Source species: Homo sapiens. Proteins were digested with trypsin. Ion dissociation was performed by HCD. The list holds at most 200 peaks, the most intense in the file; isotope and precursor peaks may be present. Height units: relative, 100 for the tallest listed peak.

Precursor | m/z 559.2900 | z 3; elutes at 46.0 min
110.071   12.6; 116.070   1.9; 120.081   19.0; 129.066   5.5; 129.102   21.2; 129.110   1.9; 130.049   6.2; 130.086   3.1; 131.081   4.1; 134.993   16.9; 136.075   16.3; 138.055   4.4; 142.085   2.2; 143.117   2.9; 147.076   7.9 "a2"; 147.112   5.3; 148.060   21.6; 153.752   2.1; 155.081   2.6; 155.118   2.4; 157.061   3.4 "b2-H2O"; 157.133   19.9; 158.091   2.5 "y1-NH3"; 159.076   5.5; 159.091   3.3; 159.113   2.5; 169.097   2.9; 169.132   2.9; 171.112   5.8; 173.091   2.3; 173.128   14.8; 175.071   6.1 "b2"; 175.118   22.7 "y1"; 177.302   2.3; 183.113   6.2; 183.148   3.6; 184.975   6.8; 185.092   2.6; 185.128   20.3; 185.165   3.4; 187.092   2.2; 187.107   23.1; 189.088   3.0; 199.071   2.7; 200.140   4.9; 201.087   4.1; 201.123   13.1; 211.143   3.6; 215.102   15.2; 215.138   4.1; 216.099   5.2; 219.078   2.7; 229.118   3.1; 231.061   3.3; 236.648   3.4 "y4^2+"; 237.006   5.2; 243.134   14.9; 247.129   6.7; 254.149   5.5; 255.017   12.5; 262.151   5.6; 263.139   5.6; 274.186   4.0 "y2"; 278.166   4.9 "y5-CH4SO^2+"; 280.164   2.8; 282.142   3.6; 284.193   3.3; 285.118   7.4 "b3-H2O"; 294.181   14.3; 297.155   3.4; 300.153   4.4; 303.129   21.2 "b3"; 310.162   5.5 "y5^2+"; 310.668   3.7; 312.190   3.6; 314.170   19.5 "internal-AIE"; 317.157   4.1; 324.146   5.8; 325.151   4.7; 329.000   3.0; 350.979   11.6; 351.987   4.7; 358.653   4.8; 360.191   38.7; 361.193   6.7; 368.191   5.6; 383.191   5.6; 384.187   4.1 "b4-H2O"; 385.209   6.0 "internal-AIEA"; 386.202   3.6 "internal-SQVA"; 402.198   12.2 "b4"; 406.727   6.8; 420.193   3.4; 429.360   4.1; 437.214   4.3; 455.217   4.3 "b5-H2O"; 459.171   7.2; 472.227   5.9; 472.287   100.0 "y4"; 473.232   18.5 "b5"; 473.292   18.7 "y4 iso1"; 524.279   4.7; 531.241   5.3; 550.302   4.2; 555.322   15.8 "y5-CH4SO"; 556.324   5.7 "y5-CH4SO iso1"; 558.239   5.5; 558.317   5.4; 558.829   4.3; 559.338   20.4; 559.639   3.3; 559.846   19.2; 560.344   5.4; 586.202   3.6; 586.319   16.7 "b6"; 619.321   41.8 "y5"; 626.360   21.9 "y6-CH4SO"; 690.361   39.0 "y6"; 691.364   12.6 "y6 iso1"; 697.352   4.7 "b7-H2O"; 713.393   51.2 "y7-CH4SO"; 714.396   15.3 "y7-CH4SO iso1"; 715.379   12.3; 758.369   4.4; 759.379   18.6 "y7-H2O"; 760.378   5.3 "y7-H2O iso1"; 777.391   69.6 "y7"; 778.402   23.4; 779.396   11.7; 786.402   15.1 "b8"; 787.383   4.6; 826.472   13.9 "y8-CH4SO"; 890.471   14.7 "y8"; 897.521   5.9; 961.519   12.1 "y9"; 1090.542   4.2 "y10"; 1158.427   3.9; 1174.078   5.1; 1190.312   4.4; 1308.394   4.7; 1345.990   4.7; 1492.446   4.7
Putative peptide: SSQVAIEALSAM(+15.99)PTVR
Confidence: 90%
Modified residues: oxidation on M12; Backbone bonds with an ion: 13 of 15; Protein's organism: Homo sapiens